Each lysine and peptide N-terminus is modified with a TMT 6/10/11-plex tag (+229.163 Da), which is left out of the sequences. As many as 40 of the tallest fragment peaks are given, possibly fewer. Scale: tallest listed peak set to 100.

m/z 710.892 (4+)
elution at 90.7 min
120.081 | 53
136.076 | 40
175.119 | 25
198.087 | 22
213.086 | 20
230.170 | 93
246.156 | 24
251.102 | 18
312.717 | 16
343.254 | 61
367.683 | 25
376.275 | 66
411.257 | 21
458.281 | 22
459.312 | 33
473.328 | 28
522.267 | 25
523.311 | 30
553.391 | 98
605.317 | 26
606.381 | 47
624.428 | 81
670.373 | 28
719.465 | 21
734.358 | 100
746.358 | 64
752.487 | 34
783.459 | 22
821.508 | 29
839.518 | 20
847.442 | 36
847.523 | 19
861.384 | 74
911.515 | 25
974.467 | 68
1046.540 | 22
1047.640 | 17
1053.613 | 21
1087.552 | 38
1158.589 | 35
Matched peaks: 376.275 y_1, 523.311 y_2, 670.373 y_3, 783.459 y_4, 911.515 y_5, 343.254 b_1, 553.391 b_3, 624.428 b_4, 752.487 b_5, 839.518 b_6, 1053.613 b_8, 459.312 y_2-64, 606.381 y_3-64, 719.465 y_4-64, 847.523 y_5-64, 1047.640 y_7-64, 821.508 b_6-18, 120.081 imm(F), 136.076 imm(Y), 230.170 intact tag
Suggested sequence: LPLAQSVDYGTNLQTVQLFM(ox)K
Estimated probability: 99%
Mods: oxidation on M20
Elemental formula: C123[13C]8H212N28[15N]2O37S
Calculated mass: 2839.5559 Da
Cleavages seen: 11 of 20
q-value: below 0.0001
Organism: Equus caballus
Precursor neutral mass: 2839.539 Da
Order not shown by the fragments: P2-L3, V7-D8, Y9-V16
Looks chimeric with: DLM(ox)ELQALIDSHFEAR, charge 3, m/z 711.69; its peaks: 175.119 y_1, 246.156 y_2, 458.281 b_2, 522.267 y_4, 605.317 b_3, 734.358 b_4, 746.358 y_6, 847.442 b_5, 861.384 y_7, 974.467 y_8, 1046.540 b_7, 1087.552 y_9, 1158.589 y_10

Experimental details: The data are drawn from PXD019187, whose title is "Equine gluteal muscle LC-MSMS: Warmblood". organism=Equus caballus. Sample details: strain: Warmblood; material: gluteus medius muscle; mixed groups: myofibrillar myopathy and control horses in one TMT10 set; extract: RIPA buffer protein extract, tryptic peptides. The proteins were cleaved with trypsin. Tandem mass spectra were obtained on Q Exactive HF.